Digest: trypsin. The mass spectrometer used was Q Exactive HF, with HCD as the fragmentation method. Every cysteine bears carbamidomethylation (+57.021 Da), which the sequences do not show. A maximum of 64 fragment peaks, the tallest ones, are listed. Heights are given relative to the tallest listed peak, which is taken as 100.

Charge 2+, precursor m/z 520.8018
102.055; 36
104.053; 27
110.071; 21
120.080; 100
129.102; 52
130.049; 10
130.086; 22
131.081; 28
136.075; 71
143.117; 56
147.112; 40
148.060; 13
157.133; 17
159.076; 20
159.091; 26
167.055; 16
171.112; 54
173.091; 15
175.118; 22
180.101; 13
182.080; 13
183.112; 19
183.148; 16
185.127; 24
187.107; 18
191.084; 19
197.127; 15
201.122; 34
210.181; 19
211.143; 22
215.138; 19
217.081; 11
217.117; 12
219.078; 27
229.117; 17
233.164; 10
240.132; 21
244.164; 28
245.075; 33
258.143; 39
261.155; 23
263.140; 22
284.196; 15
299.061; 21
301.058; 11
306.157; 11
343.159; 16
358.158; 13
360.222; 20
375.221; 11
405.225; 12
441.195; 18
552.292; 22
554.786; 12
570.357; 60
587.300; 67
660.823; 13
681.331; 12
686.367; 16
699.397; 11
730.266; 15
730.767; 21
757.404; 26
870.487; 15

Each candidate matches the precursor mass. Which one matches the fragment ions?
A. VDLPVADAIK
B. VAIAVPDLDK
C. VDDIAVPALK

Answer: B (VAIAVPDLDK). Matched fragment ions of the b and y series: 1 for A, 8 for B and 1 for C.

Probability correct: 99%
Interpreted peaks:
147.112: y1
375.221: y3
587.300: y5
686.367: y6
757.404: y7
870.487: y8
171.112: b2
284.196: b3
129.102: y1-18
130.086: y1-17
143.117: a2
441.195: PDLD internal